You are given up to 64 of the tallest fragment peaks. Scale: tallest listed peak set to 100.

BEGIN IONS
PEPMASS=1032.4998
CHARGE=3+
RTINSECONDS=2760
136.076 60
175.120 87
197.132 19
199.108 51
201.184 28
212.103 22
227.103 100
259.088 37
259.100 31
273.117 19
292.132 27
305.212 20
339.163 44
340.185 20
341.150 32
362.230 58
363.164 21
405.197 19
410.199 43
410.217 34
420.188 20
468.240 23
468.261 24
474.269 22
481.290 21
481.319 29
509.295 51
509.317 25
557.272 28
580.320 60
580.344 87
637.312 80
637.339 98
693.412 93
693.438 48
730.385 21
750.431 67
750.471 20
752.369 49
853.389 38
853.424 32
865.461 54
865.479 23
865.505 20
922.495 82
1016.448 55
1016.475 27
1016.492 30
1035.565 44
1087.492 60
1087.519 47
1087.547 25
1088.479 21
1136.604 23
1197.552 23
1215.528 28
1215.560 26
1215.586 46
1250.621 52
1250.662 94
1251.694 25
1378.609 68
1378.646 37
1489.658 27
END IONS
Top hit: [iTRAQ8plex]-GFAIGN[Deamidated]GLTNPEIQYQAYTDYALDR (prob. 99%)
PTMs: an iTRAQ 8-plex tag on the N-terminus and deamidation on N6 | Elemental formula: C132[13C]7H207N34[15N]O45 | Calculated monoisotopic mass: 3094.5190 Da | Precursor mass error: -13.4 ppm | Share of listed intensity explained: 57% | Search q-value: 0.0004
Ions assigned:
- int PE, 227.103
- y_5, 637.339
- b_10, 1250.662
- b_4, 693.412
- y_1, 175.120
- b_3, 580.344
- b_7, 922.495
- b_5, 750.431
- Y immonium, 136.076
- y_9, 1087.492
- b_1, 362.230
- int PE-CO, 199.108
- b_2, 509.295
- y_6, 752.369
- y_18++, 1087.519
- b_8, 1035.565
- y_7, 853.389
- y_11, 1378.646
- y_8, 1016.475
- y_12-NH3, 1489.658
- y_10, 1215.560
- b_6, 865.479
- b_9, 1136.604
- y_10-H2O, 1197.552
- int PEIQ, 468.240
- int NP, 212.103
- y_4, 474.269
- int YQA, 363.164
- int PEI, 340.185
- intact tag, 305.212
- int QYQ, 420.188
- y_2-NH3, 273.117

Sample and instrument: The analysed material came from Arachis hypogaea. Recorded for this sample: run type: fraction series; material: shell; extract: high-pH reversed-phase peptide fraction; itraq channels: mixed treatment conditions. The peptides come from proteins digested with trypsin. These spectra were measured on TripleTOF 5600.